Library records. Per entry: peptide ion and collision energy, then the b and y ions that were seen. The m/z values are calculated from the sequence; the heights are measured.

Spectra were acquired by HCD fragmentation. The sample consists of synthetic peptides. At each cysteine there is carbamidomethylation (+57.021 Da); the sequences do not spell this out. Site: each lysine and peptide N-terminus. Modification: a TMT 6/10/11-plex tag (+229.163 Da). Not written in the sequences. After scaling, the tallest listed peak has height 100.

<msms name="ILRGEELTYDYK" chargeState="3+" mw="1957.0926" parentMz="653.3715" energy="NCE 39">
<m_z>1419.77 1346.67 1160.60 1141.68 1040.63 1031.56 927.55 918.48 817.43 808.43 798.50 791.92 710.39 654.37 612.44 571.34 539.34 520.82 464.28 456.34 409.22 399.76 376.28 343.25 335.23 306.72 270.17</m_z>
<ab>7.0 1.0 2.0 3.0 3.0 5.0 8.0 14.0 22.0 4.0 2.0 3.0 62.0 46.0 2.0 17.0 100.0 15.0 50.0 10.0 1.0 19.0 52.0 17.0 2.0 13.0 1.0</ab>
<annotation>"b10" "y9" "y7" "b8" "b7" "y6" "b6" "y5" "y4" "y11^2" "b5" "b11^2" "b10^2" "y3" "b3" "b8^2" "y2" "b7^2" "b6^2" "b2" "y4^2" "b5^2" "y1" "b1" "b4^2" "b3^2" "y2^2"</annotation>
</msms>

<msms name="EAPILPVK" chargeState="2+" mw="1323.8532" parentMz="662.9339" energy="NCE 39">
<m_z>966.65 949.59 895.62 850.52 798.57 753.47 685.48 640.39 572.40 527.30 475.34 430.25 376.28 359.21</m_z>
<ab>8.0 3.0 23.0 1.0 3.0 34.0 24.0 32.0 100.0 10.0 4.0 56.0 37.0 58.0</ab>
<annotation>"y7" "b7" "y6" "b6" "y5" "b5" "y4" "b4" "y3" "b3" "y2" "b2" "y1" "b1"</annotation>
</msms>

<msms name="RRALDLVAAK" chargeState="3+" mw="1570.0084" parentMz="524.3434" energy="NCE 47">
<m_z>841.52 730.50 726.49 617.42 598.38 562.86 542.37 527.34 479.81 477.81 447.31 421.26 386.27 376.28 363.75 307.21 271.69 193.64</m_z>
<ab>3.6 13.1 3.6 15.5 2.4 4.8 2.4 8.3 1.2 9.5 40.5 100.0 10.7 50.0 17.9 7.1 7.1 1.2</ab>
<annotation>"b5" "y5" "b4" "y4" "b9^2" "b8^2" "b2" "b7^2" "y7^2" "b6^2" "y2" "b5^2" "b1" "y1" "b4^2" "b3^2" "b2^2" "b1^2"</annotation>
</msms>

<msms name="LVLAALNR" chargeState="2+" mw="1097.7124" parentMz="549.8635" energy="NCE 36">
<m_z>924.61 810.57 756.47 697.48 657.40 626.44 555.41 544.32 473.28 442.32 402.25 343.25 289.16 175.12</m_z>
<ab>21.0 30.0 69.0 100.0 37.0 69.0 39.0 23.0 10.0 44.0 5.0 66.0 6.0 61.0</ab>
<annotation>"b7" "b6" "y7" "b5" "y6" "b4" "b3" "y5" "y4" "b2" "y3" "b1" "y2" "y1"</annotation>
</msms>

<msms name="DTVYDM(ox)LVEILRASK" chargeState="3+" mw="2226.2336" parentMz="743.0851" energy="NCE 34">
<m_z>1311.63 1144.73 1083.52 1045.66 970.44 942.03 916.61 891.51 847.46 841.97 823.40 803.53 708.38 702.93 629.41 572.87 545.31 534.34 523.33 463.31 458.81 446.24 402.27 376.28 345.20</m_z>
<ab>12.5 8.3 10.4 6.2 20.8 16.7 8.3 6.2 4.2 14.6 100.0 6.2 25.0 35.4 20.8 6.2 43.8 54.2 6.2 29.2 60.4 27.1 8.3 60.4 52.1</ab>
<annotation>"b9" "y8" "b7" "y7" "b6" "y14^2" "y6" "y13^2" "b12^2" "y12^2" "b5" "y5" "b4" "y10^2" "y9^2" "y8^2" "b3" "y3" "y7^2" "y2" "y6^2" "b2" "y5^2" "y1" "b1"</annotation>
</msms>

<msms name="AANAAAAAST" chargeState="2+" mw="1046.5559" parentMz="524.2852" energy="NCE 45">
<m_z>770.44 699.40 628.36 557.32 486.29 372.24 301.21 207.10 120.07</m_z>
<ab>9.0 42.0 77.0 100.0 43.0 9.0 9.0 6.0 10.0</ab>
<annotation>"b7" "b6" "b5" "b4" "b3" "b2" "b1" "y2" "y1"</annotation>
</msms>

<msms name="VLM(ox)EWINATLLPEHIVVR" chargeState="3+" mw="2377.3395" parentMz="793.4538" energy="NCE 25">
<m_z>1529.86 1416.78 1361.79 1303.69 1247.75 1202.64 1176.71 1131.61 1102.62 1075.66 1017.56 962.58 947.01 904.48 849.49 752.44 737.94 718.40 681.40 624.38 623.40 589.36 588.86 538.33 486.34 481.79 442.32 425.25 373.26 329.24 312.20 175.12</m_z>
<ab>4.0 3.0 8.0 4.0 4.0 5.0 12.0 5.0 3.0 13.0 18.0 27.0 2.0 18.0 100.0 2.0 3.0 10.0 4.0 4.0 3.0 5.0 6.0 5.0 2.0 12.0 1.0 28.0 2.0 1.0 2.0 3.0</ab>
<annotation>"b11" "b10" "y12" "b9" "y11" "b8" "y10" "b7" "b17^2" "y9" "b6" "y8" "b14^2" "b5" "y7" "y6" "y13^2" "b4" "y12^2" "y11^2" "y5" "b3" "y10^2" "y9^2" "y4" "y8^2" "b2" "y7^2" "y3" "b1" "y5^2" "y1"</annotation>
</msms>

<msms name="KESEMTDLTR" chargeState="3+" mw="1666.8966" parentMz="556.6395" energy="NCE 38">
<m_z>1081.48 952.44 865.41 747.40 736.37 696.88 640.33 605.33 587.43 582.82 532.30 504.28 466.78 402.26 389.25 358.74 294.22 276.17 175.12</m_z>
<ab>5.0 6.0 2.0 10.0 7.0 9.0 100.0 5.0 1.0 7.0 10.0 3.0 21.0 5.0 46.0 14.0 5.0 3.0 45.0</ab>
<annotation>"y9" "y8" "y7" "b9^2" "y6" "b8^2" "b7^2" "y5" "b1" "b6^2" "b5^2" "y4" "b4^2" "b3^2" "y3" "b2^2" "b1^2" "y2" "y1"</annotation>
</msms>

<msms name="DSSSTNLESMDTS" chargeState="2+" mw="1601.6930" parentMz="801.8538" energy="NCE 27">
<m_z>1396.61 1281.58 1150.54 1063.51 934.47 821.38 707.34 669.24 606.29 540.20 519.26 453.16 432.23 322.12 207.10 104.05</m_z>
<ab>20.0 22.0 42.0 100.0 65.0 78.0 22.0 4.0 17.0 8.0 10.0 5.0 2.0 9.0 23.0 12.0</ab>
<annotation>"b11" "b10" "b9" "b8" "b7" "b6" "b5" "y6" "b4" "y5" "b3" "y4" "b2" "y3" "y2" "Imm-M"</annotation>
</msms>